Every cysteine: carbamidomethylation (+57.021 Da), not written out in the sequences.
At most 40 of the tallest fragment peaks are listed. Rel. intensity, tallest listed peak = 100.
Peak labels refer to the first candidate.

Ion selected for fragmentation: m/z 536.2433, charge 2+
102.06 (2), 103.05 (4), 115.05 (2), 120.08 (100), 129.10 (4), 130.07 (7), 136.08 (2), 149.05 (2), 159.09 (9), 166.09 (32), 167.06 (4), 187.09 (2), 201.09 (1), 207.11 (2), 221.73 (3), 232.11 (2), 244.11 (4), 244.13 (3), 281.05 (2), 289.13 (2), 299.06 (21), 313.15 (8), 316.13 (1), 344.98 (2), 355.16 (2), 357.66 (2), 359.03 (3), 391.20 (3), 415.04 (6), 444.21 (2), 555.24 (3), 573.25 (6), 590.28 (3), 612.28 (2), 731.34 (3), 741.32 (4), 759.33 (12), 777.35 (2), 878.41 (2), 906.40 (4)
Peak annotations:
166.09: y1 +F
313.15: y2 +F
244.13: b2 +KD
444.21: b4 +AE
573.25: b5 +E
759.33: b6 +W
906.40: b7 +F
555.24: b5-H2O
741.32: b6-H2O
731.34: a6
878.41: a7
201.09: int AE
316.13: int EW
102.06: imm. E
120.08: imm. F
159.09: imm. W
Rank 1: KDAEEWFF
Posterior probability: 0.98
Modified residues: none
Calculated mass: 1070.4709 Da
Explained intensity: 69%
Backbone bonds with an ion: 5 of 7
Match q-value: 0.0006
From protein: Keratin, type I cytoskeletal 14 (KRT14, P02533)
Residues: 300-307
Protein's organism: Homo sapiens
Neutral mass: 1070.472 Da

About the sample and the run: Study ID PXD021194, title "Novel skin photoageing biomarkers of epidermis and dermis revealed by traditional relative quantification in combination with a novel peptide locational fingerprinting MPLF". The sample under study is from Homo sapiens. Sample conditions: material: skin epidermis. Protein cleavage by trypsin. Spectra were recorded on Q Exactive using HCD fragmentation.